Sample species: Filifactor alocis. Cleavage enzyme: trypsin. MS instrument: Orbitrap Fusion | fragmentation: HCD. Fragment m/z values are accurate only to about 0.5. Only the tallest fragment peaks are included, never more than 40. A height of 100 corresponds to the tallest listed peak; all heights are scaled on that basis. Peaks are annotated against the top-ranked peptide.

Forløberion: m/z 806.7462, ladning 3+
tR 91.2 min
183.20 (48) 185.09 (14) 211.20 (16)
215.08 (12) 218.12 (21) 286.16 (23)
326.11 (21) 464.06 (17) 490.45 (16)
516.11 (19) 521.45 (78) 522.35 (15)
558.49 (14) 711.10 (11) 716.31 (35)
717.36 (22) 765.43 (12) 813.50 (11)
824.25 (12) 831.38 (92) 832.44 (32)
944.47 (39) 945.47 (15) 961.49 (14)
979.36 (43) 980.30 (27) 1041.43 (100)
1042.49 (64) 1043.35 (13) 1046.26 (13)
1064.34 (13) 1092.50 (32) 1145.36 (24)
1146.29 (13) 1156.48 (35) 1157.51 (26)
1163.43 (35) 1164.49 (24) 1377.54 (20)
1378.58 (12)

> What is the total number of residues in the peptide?
24 residues long.

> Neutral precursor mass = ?
M = (m/z − 1.00728) × 3 = 2417.217 Da.

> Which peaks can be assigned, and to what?
y2+ 218.12; y7+ 716.31; y8+ 831.38; y9+ 944.47; y10+ 1041.43; y10++ 521.45; y11+ 1156.48; b5+ 464.06; b10+ 979.36; b11+ 1092.50; b12+ 1163.43; b14+ 1377.54; b12-H2O+ 1145.36; a11+ 1064.34; y8+ isotope 832.44; y9+ isotope 945.47; b10+ isotope 980.30; y10+ isotope 1042.49; b12-H2O+ isotope 1146.29; y11+ isotope 1157.51; b12+ isotope 1164.49; b14+ isotope 1378.58

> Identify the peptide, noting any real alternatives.
VGSGYGPM(+15.99)VDIAVDPIDGTNLIAK 99%

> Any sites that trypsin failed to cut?
Zero missed sites.